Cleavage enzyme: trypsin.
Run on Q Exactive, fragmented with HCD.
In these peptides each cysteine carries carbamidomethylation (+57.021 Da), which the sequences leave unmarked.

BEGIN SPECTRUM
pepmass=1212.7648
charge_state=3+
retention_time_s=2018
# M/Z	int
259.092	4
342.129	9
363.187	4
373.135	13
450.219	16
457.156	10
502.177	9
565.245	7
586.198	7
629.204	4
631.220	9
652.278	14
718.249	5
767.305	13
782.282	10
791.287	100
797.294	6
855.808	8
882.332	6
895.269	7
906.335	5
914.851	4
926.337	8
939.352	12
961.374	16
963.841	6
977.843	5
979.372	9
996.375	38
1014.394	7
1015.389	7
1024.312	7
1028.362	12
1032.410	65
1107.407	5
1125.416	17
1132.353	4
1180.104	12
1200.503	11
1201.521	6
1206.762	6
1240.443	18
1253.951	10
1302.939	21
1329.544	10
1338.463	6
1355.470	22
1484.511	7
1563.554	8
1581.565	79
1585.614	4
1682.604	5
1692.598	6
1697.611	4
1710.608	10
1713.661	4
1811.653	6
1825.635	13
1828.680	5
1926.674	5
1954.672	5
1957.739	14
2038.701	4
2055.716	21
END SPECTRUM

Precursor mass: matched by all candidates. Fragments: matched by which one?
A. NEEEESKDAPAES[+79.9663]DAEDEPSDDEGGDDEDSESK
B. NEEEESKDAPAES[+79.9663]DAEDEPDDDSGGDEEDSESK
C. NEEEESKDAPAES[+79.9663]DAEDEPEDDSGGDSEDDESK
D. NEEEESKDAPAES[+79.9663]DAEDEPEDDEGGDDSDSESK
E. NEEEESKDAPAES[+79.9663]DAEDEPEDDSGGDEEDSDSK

D (NEEEESKDAPAES[+79.9663]DAEDEPEDDEGGDDSDSESK).

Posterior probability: 99%
Assignments:
259.092: int. EE
342.129: int. DEP
363.187: y3
373.135: b3
450.219: y4
457.156: int. PEDD
502.177: b4
565.245: y5
586.198: int. PEDDE
631.220: b5
652.278: y6
718.249: b6
767.305: y7
782.282: y15-H2O^2
791.287: y15^2
855.808: y16^2
882.332: y8
906.335: b16^2
914.851: b17-H3PO4^2
939.352: y9
961.374: b8
963.841: b17^2
977.843: y18^2
979.372: b18-H3PO4^2
996.375: y10
1014.394: b9-H2O
1015.389: b9-NH3
1028.362: b18^2
1032.410: b9
1107.407: y11-H2O
1125.416: y11
1180.104: p-H3PO4^3
1200.503: b11
1206.762: p-H2O^3
1240.443: y12
1253.951: y24-H3PO4^2
1302.939: y24^2
1329.544: b12
1338.463: y25^2
1355.470: y13
1484.511: y14
1563.554: y15-H2O
1581.565: y15
1682.604: b15
1692.598: y16-H2O
1710.608: y16
1713.661: b16-H3PO4
1811.653: b16
1825.635: y17
1926.674: b17
1954.672: y18
1957.739: b18-H3PO4
2038.701: b18-NH3
2055.716: b18